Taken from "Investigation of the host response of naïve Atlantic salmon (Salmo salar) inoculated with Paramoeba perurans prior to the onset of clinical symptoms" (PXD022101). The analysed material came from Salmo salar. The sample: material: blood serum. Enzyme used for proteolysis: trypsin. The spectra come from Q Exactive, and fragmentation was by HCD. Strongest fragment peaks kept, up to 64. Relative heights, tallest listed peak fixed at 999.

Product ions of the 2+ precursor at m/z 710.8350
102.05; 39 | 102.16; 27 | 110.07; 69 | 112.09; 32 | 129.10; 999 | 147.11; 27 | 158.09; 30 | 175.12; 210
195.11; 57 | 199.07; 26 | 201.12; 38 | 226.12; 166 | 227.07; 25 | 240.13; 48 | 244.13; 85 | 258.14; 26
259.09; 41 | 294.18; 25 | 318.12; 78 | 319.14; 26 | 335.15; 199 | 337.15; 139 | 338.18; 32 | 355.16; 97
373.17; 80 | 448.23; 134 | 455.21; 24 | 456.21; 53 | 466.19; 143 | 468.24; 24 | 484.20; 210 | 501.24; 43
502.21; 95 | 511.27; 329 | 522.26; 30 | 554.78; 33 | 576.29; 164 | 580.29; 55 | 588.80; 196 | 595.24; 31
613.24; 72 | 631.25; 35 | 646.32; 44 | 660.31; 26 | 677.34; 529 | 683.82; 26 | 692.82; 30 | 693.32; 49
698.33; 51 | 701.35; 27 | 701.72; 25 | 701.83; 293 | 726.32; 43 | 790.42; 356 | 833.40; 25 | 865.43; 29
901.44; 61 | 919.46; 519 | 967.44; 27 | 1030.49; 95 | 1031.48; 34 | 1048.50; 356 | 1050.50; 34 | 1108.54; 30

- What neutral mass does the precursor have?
  1419.655 Da, where the mass equals 2 times (m/z − 1.00728).

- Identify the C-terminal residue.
  Residue: arginine (R).

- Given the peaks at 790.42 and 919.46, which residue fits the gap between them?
  Observed 129.04, residue mass 129.04, matched to glutamate (E).

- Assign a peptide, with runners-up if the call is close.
  EDKEELTQIC[+57.0215]R
Posterior probability: 0.90
Could also be: none

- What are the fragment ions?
  m/z 102.05: a1
m/z 112.09: imm R-NH3
m/z 158.09: y1-NH3
m/z 175.12: y1
m/z 227.07: b2-H2O
m/z 240.13: internal KE-H2O
m/z 244.13: internal DK
m/z 258.14: internal KE
m/z 259.09: internal EE
m/z 318.12: y2-NH3
m/z 335.15: y2
m/z 355.16: b3-H2O
m/z 373.17: b3
m/z 448.23: y3
m/z 484.20: b4-H2O
m/z 502.21: b4
m/z 576.29: y4
m/z 580.29: y9-NH3++
m/z 588.80: y9++
m/z 613.24: b5-H2O
m/z 631.25: b5
m/z 646.32: y10++
m/z 660.31: y5-NH3
m/z 677.34: y5
m/z 701.83: precursor-H2O++
m/z 726.32: b6-H2O
m/z 790.42: y6
m/z 919.46: y7
m/z 1030.49: y8-H2O
m/z 1031.48: y8-NH3
m/z 1048.50: y8